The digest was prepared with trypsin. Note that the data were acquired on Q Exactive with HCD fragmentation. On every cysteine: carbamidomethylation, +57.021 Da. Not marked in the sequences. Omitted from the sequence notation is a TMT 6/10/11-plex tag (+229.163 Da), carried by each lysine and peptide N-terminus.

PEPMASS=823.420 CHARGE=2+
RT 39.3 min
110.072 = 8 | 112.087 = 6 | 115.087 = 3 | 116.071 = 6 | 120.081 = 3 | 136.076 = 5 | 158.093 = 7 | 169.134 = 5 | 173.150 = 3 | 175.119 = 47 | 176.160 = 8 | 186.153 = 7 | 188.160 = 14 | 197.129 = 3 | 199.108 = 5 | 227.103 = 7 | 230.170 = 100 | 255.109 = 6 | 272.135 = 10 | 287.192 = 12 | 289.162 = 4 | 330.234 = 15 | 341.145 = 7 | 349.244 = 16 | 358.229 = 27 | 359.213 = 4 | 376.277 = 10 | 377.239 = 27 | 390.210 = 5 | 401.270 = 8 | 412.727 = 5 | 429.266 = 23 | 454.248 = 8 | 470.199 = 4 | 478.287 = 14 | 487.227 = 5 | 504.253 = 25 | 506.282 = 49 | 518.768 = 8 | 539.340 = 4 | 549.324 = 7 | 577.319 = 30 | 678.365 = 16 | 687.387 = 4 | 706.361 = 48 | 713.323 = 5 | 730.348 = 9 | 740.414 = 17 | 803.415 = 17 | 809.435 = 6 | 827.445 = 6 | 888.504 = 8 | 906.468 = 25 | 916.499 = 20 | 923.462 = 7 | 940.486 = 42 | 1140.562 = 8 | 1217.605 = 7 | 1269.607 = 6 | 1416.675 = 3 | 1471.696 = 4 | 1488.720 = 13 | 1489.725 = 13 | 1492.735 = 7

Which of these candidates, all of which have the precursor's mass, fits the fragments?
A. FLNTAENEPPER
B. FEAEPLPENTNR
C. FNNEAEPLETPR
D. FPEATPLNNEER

B fits best. The b and y ion matches total 3 for A, 14 for B, 3 for C and 3 for D.

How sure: 0.90
Peak identities: 175.119 [y1] | 289.162 [y2] | 390.210 [y3] | 504.253 [y4] | 730.348 [y6] | 940.486 [y8] | 1140.562 [y10] | 1269.607 [y11] | 377.239 [b1] | 506.282 [b2] | 577.319 [b3] | 706.361 [b4] | 803.415 [b5] | 916.499 [b6] | 158.093 [y1-NH3] | 272.135 [y2-NH3] | 487.227 [y4-NH3] | 713.323 [y6-NH3] | 923.462 [y8-NH3] | 349.244 [a1] | 478.287 [a2] | 549.324 [a3] | 678.365 [a4] | 888.504 [a6] | 199.108 [internal EP-CO] | 227.103 [internal EP] | 341.145 [internal PEN] | 112.087 [imm R-NH3] | 120.081 [imm F] | 230.170 [whole tag]